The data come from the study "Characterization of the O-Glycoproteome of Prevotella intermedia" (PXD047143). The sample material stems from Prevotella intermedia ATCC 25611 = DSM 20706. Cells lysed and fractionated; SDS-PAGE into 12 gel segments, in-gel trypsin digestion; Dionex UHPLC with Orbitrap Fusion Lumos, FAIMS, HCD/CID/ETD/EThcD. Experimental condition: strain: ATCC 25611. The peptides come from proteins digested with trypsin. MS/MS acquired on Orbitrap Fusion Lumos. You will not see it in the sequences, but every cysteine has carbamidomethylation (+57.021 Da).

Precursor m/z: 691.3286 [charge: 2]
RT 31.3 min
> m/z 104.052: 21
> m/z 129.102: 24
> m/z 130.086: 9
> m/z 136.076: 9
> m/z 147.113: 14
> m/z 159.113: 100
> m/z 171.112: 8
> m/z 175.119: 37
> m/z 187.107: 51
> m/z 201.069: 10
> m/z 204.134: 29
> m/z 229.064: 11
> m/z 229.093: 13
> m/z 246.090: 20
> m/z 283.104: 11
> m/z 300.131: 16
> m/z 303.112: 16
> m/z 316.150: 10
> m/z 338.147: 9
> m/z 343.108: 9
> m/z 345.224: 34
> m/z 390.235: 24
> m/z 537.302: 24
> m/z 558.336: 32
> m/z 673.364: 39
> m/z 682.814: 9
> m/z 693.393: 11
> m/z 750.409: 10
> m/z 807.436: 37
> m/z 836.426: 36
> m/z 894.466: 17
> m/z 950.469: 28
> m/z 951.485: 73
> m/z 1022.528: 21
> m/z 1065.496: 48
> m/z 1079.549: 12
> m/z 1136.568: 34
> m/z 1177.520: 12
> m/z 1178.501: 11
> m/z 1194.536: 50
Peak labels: [(147.113, "y(1) +K"), (204.134, "y(2) +G"), (390.235, "y(4) +SV"), (537.302, "y(5) +F"), (693.393, "y(7) +GV"), (750.409, "y(8) +G"), (807.436, "y(9) +G"), (894.466, "y(10) +S"), (951.485, "y(11) +G"), (1022.528, "y(12) +A"), (1079.549, "y(13) +G"), (1136.568, "y(14) +G"), (246.090, "b(2) +MN"), (303.112, "b(3) +G"), (129.102, "y(1)-H2O"), (130.086, "y(1)-NH3"), (187.107, "y(2)-NH3"), (229.064, "b(2)-NH3"), (343.108, "b(4)-NH3"), (682.814, "precursor-NH3^2"), (229.093, "NGG internal"), (300.131, "NGGA internal"), (104.052, "M immonium")]
Hits:
* MNGGAGSGGGVFSVGK: high, 99%
Chemical formula: C57H92N18O20S; Monoisotopic mass: 1380.6456 Da; Mass error: -2.1 ppm; Explained intensity: 51%